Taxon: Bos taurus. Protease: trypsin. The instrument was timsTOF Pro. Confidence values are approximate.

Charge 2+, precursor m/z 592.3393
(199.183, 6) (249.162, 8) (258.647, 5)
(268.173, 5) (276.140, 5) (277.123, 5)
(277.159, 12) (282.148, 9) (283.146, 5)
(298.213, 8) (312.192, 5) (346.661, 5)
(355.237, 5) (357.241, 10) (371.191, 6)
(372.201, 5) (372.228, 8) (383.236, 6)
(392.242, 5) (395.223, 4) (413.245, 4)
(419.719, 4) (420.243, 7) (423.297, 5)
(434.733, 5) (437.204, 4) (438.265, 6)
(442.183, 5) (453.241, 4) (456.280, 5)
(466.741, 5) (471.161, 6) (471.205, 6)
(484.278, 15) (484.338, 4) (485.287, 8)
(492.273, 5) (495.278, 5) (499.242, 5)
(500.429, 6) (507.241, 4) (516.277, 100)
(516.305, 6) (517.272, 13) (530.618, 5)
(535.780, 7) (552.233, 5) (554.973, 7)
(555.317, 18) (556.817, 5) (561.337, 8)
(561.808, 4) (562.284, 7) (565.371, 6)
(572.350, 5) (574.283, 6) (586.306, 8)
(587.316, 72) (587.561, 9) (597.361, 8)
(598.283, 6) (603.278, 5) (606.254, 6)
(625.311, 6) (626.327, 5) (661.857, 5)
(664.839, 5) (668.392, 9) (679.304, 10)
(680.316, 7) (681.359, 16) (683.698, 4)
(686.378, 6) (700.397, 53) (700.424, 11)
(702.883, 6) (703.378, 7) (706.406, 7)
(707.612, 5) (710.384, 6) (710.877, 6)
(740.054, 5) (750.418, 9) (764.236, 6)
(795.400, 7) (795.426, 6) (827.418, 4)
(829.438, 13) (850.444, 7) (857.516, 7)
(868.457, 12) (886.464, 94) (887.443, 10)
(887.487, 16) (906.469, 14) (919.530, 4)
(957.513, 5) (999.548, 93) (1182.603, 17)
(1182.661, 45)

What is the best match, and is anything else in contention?
ALLGELAPSQGK
Probability correct: 0.99
Other contenders: -

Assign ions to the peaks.
m/z 298.21: b3
m/z 355.24: b4
m/z 371.19: int(GELA)
m/z 434.73: y9-18(2+)
m/z 456.28: a5
m/z 484.28: b5
m/z 516.28: y5
m/z 556.82: y11(2+)
m/z 587.32: y6
m/z 597.36: b6
m/z 668.39: b7
m/z 700.40: y7
m/z 829.44: y8
m/z 868.46: y9-18
m/z 886.46: y9
m/z 999.55: y10

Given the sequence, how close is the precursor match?
The theoretical value, m/z 592.3377, yields a relative error of +2.7 ppm.

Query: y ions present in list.
y5, y6, y7, y8, y9, y10 and y11.

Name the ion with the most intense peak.
The ion observed at m/z 516.277 is y5. It represents the last 5 residues (PSQGK), charge 1+.